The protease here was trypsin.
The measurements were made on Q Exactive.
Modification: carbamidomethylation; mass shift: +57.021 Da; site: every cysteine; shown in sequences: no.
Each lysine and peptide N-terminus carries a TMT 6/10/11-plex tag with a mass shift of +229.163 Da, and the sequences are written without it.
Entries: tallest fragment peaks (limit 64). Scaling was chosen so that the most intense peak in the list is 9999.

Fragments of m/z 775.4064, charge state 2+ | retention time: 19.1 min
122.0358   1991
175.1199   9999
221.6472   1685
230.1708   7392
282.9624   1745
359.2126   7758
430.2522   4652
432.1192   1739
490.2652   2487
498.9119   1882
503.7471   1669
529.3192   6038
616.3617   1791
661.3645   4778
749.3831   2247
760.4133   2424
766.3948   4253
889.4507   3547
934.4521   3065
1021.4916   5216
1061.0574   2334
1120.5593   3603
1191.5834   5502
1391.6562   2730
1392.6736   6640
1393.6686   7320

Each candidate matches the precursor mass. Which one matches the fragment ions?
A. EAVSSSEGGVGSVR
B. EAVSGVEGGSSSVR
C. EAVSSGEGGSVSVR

Choice C, EAVSSGEGGSVSVR. Ion matches (b and y): 9 for A, 9 for B and 12 for C.

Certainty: confident
Matched peaks: 175.1199 [y1]; 661.3645 [y7]; 934.4521 [y10]; 1021.4916 [y11]; 1120.5593 [y12]; 1191.5834 [y13]; 359.2126 [b1]; 430.2522 [b2]; 529.3192 [b3]; 616.3617 [b4]; 760.4133 [b6]; 889.4507 [b7]; 766.3948 [parent-H2O(2+)]; 230.1708 [tag ion]